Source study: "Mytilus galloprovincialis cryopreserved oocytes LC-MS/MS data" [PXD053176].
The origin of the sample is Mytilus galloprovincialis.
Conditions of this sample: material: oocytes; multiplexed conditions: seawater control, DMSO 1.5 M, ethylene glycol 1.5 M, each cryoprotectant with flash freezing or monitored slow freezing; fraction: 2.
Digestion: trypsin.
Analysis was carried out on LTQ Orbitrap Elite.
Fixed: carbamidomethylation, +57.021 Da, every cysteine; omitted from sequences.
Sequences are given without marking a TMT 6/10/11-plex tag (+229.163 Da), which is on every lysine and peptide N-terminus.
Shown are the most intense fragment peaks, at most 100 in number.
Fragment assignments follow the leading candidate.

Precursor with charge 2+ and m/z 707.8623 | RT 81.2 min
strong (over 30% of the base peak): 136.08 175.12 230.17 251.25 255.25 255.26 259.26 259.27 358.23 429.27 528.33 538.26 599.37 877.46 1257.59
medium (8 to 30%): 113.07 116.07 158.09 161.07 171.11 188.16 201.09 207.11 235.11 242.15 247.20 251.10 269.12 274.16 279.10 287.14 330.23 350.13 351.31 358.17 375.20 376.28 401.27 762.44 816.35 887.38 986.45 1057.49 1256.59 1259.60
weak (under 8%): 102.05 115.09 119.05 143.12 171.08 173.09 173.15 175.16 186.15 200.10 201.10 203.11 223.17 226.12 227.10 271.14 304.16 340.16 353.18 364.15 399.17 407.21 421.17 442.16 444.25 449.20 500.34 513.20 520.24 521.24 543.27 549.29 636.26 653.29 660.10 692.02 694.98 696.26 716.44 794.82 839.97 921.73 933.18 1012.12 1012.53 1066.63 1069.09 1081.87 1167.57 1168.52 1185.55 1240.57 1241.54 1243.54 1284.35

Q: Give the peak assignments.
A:
mz,ion
102.05,immonium E
136.08,immonium Y
143.12,AV-CO internal
158.09,y1-NH3
171.11,AV internal
173.09,AE-CO internal
175.12,y1
201.09,AE internal
207.11,AY-CO internal
230.17,tag ion
235.11,AY internal
242.15,AVA internal
251.10,YD-CO internal
279.10,YD internal
287.14,y2-NH3
304.16,y2
330.23,a1
350.13,AYD internal
358.17,y3-NH3
358.23,b1
364.15,YAE internal
375.20,y3
401.27,a2
429.27,b2
442.16,YDY internal
449.20,VAYD internal
500.34,a3
513.20,AYDY internal
521.24,y4-NH3
528.33,b3
538.26,y4
599.37,b4
636.26,y5-NH3
653.29,y5
762.44,b5
816.35,y6
877.46,b6
887.38,y7
986.45,y8
1057.49,y9

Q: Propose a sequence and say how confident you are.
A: QAVAYDYAER
Confidence: near certain

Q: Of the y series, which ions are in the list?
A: y1, y2, y3, y4, y5, y6, y7, y8 and y9.